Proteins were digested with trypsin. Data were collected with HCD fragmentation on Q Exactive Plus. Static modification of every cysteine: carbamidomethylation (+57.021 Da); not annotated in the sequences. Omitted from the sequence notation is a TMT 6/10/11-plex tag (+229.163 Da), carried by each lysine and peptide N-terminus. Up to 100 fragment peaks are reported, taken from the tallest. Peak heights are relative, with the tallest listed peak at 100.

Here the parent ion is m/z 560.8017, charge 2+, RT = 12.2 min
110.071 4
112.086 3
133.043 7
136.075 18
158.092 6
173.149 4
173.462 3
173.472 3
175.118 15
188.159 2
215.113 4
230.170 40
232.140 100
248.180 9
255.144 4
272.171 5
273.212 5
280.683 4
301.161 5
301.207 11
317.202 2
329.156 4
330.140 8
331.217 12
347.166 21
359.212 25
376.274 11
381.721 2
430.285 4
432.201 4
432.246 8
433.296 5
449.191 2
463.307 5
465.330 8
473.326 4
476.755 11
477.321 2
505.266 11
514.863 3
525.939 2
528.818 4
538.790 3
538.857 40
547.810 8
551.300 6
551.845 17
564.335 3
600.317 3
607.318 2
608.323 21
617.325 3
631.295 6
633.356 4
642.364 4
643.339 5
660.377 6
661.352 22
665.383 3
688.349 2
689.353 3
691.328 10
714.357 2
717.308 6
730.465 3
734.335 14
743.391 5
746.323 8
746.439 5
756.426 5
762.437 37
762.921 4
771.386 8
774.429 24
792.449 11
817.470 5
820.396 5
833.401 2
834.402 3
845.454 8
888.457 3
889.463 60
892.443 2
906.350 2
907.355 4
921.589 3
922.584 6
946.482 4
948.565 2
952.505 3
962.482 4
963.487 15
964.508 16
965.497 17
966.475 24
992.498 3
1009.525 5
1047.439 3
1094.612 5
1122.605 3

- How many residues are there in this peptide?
  Number of residues: 8.

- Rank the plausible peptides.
  AMQTLN[Deamidated]GR
Confidence in the match: 99%

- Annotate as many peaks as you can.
  y1+: 175.12
y2+: 232.14
y3+: 347.17
y6+: 689.35
y7+: 820.40
b1+: 301.21
b2+: 432.25
b4+: 661.35
b5+: 774.43
b6+: 889.46
b7+: 946.48
y1-NH3+: 158.09
y2-NH3+: 215.11
y3-H2O+: 329.16
y3-NH3+: 330.14
b4-H2O+: 643.34
b5-H2O+: 756.43
a1+: 273.21
a4+: 633.36
a5+: 746.44
immonium R-NH3: 112.09
intact tag: 230.17

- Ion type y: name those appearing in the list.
  y1, y2, y3, y6 and y7.